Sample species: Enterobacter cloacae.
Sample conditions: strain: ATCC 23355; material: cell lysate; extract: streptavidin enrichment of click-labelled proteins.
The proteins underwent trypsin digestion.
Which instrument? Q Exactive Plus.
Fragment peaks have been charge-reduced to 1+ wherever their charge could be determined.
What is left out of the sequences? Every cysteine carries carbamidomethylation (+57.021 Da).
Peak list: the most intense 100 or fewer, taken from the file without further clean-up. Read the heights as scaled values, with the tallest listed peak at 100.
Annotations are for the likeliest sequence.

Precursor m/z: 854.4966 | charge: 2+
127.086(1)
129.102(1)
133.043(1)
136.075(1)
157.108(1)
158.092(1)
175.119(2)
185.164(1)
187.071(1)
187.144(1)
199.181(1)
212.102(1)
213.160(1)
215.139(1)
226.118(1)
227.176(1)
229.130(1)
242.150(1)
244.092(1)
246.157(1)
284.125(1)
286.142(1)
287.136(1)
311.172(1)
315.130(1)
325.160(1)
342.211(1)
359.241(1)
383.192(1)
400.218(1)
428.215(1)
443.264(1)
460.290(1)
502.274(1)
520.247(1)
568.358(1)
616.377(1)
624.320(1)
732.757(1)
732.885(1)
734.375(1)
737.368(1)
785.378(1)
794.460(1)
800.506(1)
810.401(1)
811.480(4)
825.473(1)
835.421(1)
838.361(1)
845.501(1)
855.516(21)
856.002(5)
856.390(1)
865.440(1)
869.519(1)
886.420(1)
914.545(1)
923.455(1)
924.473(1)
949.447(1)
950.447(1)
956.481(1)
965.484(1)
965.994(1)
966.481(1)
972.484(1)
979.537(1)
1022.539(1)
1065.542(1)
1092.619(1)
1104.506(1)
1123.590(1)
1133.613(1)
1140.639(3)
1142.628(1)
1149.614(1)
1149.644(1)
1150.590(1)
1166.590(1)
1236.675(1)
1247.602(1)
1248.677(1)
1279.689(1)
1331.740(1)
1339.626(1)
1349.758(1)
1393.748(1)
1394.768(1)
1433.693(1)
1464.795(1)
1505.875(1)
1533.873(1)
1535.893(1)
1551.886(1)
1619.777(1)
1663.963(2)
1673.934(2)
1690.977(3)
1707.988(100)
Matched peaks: 175.12 -> y1 +R; 246.16 -> y2 +A; 359.24 -> y3 +L; 460.29 -> y4 +T; 616.38 -> y6 +GV; 800.51 -> y8 +AL; 914.55 -> y9 +N; 1140.64 -> y11 +PE; 227.18 -> b2 +LL; 568.36 -> b5 +ANR; 794.46 -> b7 +PE; 979.54 -> b9 +NA; 1092.62 -> b10 +L; 1149.64 -> b11 +G; 1349.76 -> b13 +VT; 1533.87 -> b15 +LA; 157.11 -> y1-H2O; 158.09 -> y1-NH3; 229.13 -> y2-NH3; 342.21 -> y3-NH3; 443.26 -> y4-NH3; 1123.59 -> y11-NH3; 1279.69 -> y12-NH3; 1393.75 -> y13-NH3; 1464.80 -> y14-NH3; 1331.74 -> b13-H2O; 199.18 -> a2; 1505.88 -> a15; 845.50 -> prec-H2O++; 1707.99 -> prec
Candidate peptides:
* LLANRPENALGVTLAR: possible, 60%
Precursor neutral mass: 1706.979 Da